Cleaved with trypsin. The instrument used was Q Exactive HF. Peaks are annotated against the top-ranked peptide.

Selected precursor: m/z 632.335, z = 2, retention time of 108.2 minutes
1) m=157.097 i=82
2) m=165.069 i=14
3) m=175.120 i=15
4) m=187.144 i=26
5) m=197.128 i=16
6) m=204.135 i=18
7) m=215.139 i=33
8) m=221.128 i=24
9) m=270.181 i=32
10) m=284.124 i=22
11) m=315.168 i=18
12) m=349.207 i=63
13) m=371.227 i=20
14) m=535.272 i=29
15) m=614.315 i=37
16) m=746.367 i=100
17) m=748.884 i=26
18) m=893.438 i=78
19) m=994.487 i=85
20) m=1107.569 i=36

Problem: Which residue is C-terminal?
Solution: The residue is lysine (K).

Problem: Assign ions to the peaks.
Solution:
| m/z | ion |
|---|---|
| 349.207 | y3+ +TTK |
| 535.272 | y5+ +GE |
| 746.367 | y7+ +NP |
| 893.438 | y8+ +F |
| 994.487 | y9+ +T |
| 1107.569 | y10+ +L |
| 157.097 | b2+ +GV |
| 270.181 | b3+ +L |
| 371.227 | b4+ +T |
| 614.315 | y6-H2O+ |
| 187.144 | internal-LT-CO |
| 197.128 | internal-LT-H2O |
| 215.139 | internal-LT |
| 284.124 | internal-PGE |

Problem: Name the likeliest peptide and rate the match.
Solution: GVLTFNPGETTK 99%

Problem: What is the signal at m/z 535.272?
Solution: For m/z 535.272, the assignment is y5+: the last 5 residues (GETTK), charge 1+.

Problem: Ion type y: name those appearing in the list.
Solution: y3, y5, y7, y8, y9 and y10.